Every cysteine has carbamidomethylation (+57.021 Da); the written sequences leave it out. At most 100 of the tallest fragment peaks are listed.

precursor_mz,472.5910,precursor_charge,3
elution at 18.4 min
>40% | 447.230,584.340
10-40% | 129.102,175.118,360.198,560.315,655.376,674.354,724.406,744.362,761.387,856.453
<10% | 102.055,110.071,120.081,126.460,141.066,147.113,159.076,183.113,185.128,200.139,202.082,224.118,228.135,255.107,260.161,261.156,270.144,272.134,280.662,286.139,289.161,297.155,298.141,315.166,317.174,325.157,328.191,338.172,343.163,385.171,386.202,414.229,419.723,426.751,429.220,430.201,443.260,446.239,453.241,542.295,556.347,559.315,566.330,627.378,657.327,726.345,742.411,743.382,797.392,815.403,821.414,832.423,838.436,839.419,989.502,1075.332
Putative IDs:
1. KGEGVIASNLSANR | secure
PTMs: none
Theoretical neutral mass: 1414.7528 Da
Mass error: -1.2 ppm
Explained intensity: 82%
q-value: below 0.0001
From protein: Cytochrome P450 55A2 (SMACR_06378, A0A8S8ZM84)
Protein's organism: Sordaria macrospora
Observed mass: 1414.751 Da
Residues whose order the peaks leave open: K1-E3, G4-I6
Fragment assignments:
447.230	y4
584.340	b6
856.453	b9
360.198	y3
560.315	y5
655.376	b7
744.362	y7-NH3
674.354	y6
761.387	y7
175.118	y1
200.139	int(NL-CO)
815.403	y8-NH3
742.411	b8
657.327	y6-NH3
556.347	a6
202.082	int(SN)
289.161	y2
839.419	b9-NH3
315.166	b3
832.423	y8
343.163	int(GEGV)
272.134	y2-NH3
838.436	b9-H2O
430.201	y4-NH3
159.076	int(AS)
228.135	int(NL)
743.382	y7-H2O
429.220	y4-H2O
627.378	a7
566.330	b6-H2O
386.202	int(IASN)
224.118	y4^2+
141.066	int(AS-H2O)
298.141	b3-NH3
286.139	int(EGV)
328.191	b7^2+
453.241	b5-H2O
297.155	b3-H2O
102.055	imm. E
185.128	int(IA)
280.662	y5^2+
419.723	b9-H2O^2+

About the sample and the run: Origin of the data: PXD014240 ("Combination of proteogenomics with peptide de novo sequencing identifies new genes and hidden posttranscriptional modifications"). Source species: Sordaria macrospora. Experimental condition: strain: R19027 (wild type); genotype: wild type; genome: PRJNA391581; material: mycelium; time: 7 days; medium: BMM liquid medium; method: trypsin digestion, pH 8. Proteolytic enzyme: trypsin.